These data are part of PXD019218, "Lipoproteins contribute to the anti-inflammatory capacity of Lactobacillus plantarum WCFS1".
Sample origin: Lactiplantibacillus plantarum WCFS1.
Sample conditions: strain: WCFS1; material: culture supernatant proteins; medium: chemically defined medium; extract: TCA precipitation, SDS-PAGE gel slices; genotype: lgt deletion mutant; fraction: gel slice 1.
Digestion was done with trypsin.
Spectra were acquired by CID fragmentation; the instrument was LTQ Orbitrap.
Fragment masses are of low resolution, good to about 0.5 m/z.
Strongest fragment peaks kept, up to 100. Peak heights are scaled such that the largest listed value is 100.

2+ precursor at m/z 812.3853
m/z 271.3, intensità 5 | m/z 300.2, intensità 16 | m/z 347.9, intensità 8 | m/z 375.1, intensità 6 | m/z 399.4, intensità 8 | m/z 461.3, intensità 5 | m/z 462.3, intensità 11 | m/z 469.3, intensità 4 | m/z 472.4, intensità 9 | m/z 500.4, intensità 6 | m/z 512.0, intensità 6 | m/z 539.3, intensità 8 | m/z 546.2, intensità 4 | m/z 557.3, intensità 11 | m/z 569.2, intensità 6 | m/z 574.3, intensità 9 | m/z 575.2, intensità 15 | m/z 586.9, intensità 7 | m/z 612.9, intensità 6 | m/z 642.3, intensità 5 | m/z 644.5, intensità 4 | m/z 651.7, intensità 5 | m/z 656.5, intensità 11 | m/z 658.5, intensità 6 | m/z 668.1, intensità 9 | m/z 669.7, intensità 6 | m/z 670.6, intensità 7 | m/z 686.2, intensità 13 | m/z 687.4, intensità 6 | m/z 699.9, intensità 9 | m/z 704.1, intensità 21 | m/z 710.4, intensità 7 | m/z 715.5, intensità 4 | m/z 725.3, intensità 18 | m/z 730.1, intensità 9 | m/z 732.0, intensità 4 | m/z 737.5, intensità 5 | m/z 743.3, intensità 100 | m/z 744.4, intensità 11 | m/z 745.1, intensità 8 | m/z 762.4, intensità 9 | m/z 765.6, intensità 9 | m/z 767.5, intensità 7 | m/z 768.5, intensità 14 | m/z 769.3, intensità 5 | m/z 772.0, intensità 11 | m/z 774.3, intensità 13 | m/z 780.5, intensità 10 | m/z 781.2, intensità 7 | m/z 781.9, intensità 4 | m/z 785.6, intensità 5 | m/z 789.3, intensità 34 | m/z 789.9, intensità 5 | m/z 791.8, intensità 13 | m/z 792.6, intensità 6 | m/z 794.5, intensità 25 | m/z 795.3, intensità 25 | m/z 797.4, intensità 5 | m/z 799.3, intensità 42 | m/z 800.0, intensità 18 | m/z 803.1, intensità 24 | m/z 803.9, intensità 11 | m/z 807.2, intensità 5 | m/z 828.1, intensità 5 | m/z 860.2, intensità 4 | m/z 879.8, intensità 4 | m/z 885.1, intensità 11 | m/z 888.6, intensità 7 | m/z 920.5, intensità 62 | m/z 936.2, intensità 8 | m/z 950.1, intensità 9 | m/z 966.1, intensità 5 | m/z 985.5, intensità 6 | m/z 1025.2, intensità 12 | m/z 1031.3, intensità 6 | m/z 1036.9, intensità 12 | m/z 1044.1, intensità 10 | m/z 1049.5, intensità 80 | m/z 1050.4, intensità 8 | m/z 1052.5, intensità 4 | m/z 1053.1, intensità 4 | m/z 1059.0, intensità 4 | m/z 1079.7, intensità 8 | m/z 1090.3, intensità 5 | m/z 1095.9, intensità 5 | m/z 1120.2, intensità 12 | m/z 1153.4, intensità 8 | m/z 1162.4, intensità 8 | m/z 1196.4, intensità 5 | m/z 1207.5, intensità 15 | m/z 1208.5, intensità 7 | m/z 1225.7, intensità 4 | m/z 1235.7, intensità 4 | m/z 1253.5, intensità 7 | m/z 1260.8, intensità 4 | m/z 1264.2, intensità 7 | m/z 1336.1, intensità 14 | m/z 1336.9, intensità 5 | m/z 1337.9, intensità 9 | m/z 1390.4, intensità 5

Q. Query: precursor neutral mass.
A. The calculation (m/z − 1.00728) × 2 returns 1622.756 Da.

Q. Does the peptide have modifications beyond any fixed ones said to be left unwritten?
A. Yes. The peptide carries the following: oxidation on M10.

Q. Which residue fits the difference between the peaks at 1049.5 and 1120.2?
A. Measured gap 70.7 versus residue mass 71.0: a match to alanine (A).

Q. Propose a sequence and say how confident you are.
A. WTESAELPTM(ox)DISK
Est. probability: 99%
Other candidates: nothing close

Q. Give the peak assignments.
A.
y9 1049.5
y8 920.5
b7-H2O 799.3
a7 or y7-H2O 789.3
parent-H2O++ 803.1
b6 704.1
b5 575.2
y11 1207.5
b6-H2O 686.2
y10 1120.2
b5-H2O 557.3
y4 462.3
y9 iso1 1050.4
b10 1162.4
y11 iso1 1208.5
y9-H2O 1031.3
b6-H2O iso1 687.4
b12 1390.4
y7 807.2

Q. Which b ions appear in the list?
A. b5, b6, b10 and b12.

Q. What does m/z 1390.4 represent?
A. m/z: 1390.4 | Ion: b12 | Description: the first 12 residues (WTESAELPTMDI), charge 1+